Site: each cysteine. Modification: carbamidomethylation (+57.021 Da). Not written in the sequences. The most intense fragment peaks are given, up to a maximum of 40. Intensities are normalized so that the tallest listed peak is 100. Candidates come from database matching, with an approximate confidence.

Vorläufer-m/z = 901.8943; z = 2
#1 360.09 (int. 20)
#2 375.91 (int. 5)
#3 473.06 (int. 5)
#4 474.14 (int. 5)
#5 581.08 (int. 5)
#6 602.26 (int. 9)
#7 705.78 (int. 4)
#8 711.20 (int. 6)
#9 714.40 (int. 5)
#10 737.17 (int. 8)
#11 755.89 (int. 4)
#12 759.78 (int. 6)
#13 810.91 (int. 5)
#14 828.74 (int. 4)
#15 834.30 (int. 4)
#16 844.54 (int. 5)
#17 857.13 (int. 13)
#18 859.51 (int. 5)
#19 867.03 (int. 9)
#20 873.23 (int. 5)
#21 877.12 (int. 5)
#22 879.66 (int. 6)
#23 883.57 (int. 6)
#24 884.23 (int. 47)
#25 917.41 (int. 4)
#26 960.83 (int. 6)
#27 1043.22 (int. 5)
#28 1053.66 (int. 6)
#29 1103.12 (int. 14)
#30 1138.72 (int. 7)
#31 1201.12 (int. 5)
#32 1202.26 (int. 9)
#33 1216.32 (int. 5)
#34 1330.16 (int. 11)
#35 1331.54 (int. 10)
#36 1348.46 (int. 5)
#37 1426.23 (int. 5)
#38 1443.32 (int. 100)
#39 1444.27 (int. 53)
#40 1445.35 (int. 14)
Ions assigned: 360.09: y3, 473.06: y4, 602.26: y5, 873.23: y8, 1103.12: y10, 1216.32: y11, 1201.12: b11, 1330.16: b12, 1443.32: b13, 1444.27: b13 isotope
Shortlist:
* DLQTEIDDGDVEIPED (prob. 90%)
PTMs: none | Monoisotopic mass: 1801.7741 Da | Precursor mass error: -0.1 ppm | Backbone bonds with an ion: 6 of 15 | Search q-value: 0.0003 | Taxon: Ceratopteris richardii | Measured neutral mass: 1801.774 Da | Residues whose order the peaks leave open: D1-E5, G9-V11, P14-D16

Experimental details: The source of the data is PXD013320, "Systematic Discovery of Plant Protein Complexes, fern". Species: Ceratopteris richardii. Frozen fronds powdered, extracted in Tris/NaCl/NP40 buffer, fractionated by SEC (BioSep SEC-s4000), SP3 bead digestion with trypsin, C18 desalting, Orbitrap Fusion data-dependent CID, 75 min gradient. Digestion: trypsin. The spectra were recorded on Orbitrap Fusion. Fragments were measured at unit resolution, so match them within 0.5 m/z.